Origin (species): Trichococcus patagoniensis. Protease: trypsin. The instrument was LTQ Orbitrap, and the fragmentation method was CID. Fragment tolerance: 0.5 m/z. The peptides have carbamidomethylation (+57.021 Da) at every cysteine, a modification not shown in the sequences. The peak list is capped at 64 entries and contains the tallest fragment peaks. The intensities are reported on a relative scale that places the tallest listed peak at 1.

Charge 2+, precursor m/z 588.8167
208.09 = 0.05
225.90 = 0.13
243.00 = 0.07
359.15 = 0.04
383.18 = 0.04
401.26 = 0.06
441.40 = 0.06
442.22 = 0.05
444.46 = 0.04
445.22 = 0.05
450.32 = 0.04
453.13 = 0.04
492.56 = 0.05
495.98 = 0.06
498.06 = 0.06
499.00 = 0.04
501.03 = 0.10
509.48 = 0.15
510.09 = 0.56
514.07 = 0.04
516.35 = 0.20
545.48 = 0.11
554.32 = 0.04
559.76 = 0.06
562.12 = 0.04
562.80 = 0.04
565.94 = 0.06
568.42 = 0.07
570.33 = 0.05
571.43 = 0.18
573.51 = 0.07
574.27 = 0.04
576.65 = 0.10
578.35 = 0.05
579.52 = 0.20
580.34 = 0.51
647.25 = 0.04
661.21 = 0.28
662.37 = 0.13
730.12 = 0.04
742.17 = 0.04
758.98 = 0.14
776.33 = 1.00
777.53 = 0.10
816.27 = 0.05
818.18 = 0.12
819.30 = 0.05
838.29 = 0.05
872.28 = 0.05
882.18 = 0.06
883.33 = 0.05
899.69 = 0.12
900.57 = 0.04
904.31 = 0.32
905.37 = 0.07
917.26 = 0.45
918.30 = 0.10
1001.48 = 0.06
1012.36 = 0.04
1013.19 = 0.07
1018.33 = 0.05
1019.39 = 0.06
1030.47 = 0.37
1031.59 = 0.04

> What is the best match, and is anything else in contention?
- SANKDSTNVIK | 0.99

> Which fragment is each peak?
243.00	y2-NH3
359.15	y3
383.18	b4-H2O
498.06	b5-H2O
510.09	y9++
545.48	y10++
579.52	p-H2O++
661.21	y6
662.37	y6 isotope
776.33	y7
818.18	b8
819.30	b8 isotope
904.31	y8
905.37	y8 isotope
917.26	b9
918.30	b9 isotope
1012.36	b10-H2O
1018.33	y9
1030.47	b10
1031.59	b10 isotope

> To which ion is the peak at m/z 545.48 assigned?
Peak m/z 545.48 -> y10++: the last 10 residues (ANKDSTNVIK), charge 2+.

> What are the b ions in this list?
b8, b9 and b10.

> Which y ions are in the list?
y3, y6, y7, y8, y9 and y10.